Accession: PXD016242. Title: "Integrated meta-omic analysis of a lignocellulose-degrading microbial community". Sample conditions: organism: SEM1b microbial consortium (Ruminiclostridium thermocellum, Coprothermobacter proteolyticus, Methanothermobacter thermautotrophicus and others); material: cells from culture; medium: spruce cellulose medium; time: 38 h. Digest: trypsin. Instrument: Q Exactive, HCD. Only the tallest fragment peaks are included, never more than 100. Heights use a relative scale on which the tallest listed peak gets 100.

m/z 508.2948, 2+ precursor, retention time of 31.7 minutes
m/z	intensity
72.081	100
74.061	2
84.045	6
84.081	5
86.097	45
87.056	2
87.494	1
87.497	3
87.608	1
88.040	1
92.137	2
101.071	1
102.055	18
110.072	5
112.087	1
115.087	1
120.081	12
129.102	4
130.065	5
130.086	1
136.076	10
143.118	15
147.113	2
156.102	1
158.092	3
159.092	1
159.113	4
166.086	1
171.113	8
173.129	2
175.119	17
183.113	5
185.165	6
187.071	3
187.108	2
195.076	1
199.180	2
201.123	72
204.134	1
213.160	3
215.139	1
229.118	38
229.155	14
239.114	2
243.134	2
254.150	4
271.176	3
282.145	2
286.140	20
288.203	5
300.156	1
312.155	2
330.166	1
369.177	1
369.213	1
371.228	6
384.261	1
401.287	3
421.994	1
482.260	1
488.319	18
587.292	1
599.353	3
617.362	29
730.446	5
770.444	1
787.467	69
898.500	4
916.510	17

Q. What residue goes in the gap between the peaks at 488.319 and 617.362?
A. The separation is 129.043, consistent with glutamate (E) at residue mass 129.043.

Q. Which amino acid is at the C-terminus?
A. That is arginine (R).

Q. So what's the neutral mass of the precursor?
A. Result 1014.575 Da; calc: (m/z − 1.00728) × 2.

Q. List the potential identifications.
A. VEGIESLIR [99%]

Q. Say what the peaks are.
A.
m/z 72.08: immonium V
m/z 201.12: a(2)
m/z 787.47: y(7)
m/z 86.10: immonium L/I
m/z 229.12: b(2)
m/z 617.36: y(5)
m/z 286.14: b(3)
m/z 488.32: y(4)
m/z 102.06: immonium E
m/z 916.51: y(8)
m/z 175.12: y(1)
m/z 143.12: internal GI-CO
m/z 171.11: internal GI
m/z 84.05: immonium E-H2O
m/z 288.20: y(2)
m/z 730.45: y(6)
m/z 898.50: y(8)-H2O
m/z 599.35: y(5)-H2O
m/z 271.18: y(2)-NH3
m/z 187.07: internal EG
m/z 401.29: y(3)
m/z 158.09: y(1)-NH3
m/z 243.13: internal IE
m/z 282.15: internal EGI-H2O
m/z 312.16: internal IES-H2O
m/z 330.17: internal IES
m/z 215.14: internal IE-CO
m/z 112.09: immonium R-NH3
m/z 300.16: internal EGI
m/z 770.44: y(7)-NH3
m/z 384.26: y(3)-NH3

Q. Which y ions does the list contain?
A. y1, y2, y3, y4, y5, y6, y7 and y8.